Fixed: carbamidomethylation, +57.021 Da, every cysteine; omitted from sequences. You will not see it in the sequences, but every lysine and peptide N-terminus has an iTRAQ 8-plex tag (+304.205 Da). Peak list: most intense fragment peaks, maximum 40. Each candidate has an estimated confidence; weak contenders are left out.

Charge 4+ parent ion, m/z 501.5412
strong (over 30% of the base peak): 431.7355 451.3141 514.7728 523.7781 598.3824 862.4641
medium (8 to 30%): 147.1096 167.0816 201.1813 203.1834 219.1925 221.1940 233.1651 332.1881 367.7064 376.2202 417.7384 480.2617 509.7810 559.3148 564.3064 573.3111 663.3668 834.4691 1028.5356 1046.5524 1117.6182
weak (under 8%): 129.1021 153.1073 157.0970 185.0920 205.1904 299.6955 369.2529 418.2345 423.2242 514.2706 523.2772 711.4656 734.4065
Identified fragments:
  431.7355 b5²⁺
  514.7728 b7-H2O²⁺
  523.7781 b7²⁺
  451.3141 y1
  862.4641 b5
  598.3824 y2
  564.3064 b8-H2O²⁺
  480.2617 b6²⁺
  332.1881 b3²⁺
  1028.5356 b7-H2O
  573.3111 b8²⁺
  367.7064 b4²⁺
  663.3668 b3
  167.0816 PS-H2O internal
  1046.5524 b7
  834.4691 a5
  157.0970 PS-CO internal
  734.4065 b4
  185.0920 PS internal
  423.2242 b5-NH3²⁺
  711.4656 y3
  299.6955 y2²⁺
Best match: RSDAQPSVFLFK
Confidence: near certain
Calculated monoisotopic mass: 2002.1461 Da | Explained intensity: 75% | Bond coverage: 9 of 11 | Protein: Ig-like domain-containing protein (A0A8C2NQS3) | Protein positions: 117-128 | Organism: Capra hircus | Measured neutral mass: 2002.136 Da | Stretches of unproven order: R1-D3

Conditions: Sample organism: Capra hircus. Experimental condition: strain: Anhui white goat; material: ovary; itraq mix: prepubertal and pubertal ovaries. Digestion protease: trypsin. Analysis was carried out on Q Exactive HF.